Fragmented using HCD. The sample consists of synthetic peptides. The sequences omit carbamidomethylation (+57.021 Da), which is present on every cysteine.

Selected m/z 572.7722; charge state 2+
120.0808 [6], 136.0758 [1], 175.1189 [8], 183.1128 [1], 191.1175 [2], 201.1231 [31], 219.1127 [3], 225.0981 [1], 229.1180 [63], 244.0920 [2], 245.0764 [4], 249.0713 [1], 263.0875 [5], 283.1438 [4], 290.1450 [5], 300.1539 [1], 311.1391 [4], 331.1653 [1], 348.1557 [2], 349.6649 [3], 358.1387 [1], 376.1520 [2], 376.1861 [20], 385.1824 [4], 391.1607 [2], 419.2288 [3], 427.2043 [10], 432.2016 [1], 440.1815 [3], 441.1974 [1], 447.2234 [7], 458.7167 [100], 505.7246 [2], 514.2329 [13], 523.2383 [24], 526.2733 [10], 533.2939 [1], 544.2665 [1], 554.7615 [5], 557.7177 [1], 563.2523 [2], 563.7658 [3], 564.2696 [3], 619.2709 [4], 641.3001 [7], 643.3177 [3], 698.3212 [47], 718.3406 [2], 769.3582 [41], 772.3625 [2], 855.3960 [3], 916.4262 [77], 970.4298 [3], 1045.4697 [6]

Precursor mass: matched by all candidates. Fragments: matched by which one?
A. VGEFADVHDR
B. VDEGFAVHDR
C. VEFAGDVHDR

Final answer: C, VEFAGDVHDR.

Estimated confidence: 99%
Labelled peaks: [(175.1189, "y1 +R"), (290.1450, "y2 +D"), (427.2043, "y3 +H"), (526.2733, "y4 +V"), (641.3001, "y5 +D"), (698.3212, "y6 +G"), (349.6649, "y6(2+)"), (769.3582, "y7 +A"), (385.1824, "y7(2+)"), (916.4262, "y8 +F"), (458.7167, "y8(2+)"), (1045.4697, "y9 +E"), (523.2383, "y9(2+)"), (229.1180, "b2 +VE"), (376.1861, "b3 +F"), (447.2234, "b4 +A"), (619.2709, "b6 +GD"), (718.3406, "b7 +V"), (855.3960, "b8 +H"), (970.4298, "b9 +D"), (514.2329, "y9-18(2+)"), (201.1231, "a2"), (419.2288, "a4"), (563.7658, "precursor-18(2+)"), (191.1175, "int FA-28"), (219.1127, "int FA"), (244.0920, "int AGD"), (348.1557, "int EFA"), (391.1607, "int FAGD"), (120.0808, "F immonium"), (564.2696, "precursor-18(2+) 13C")]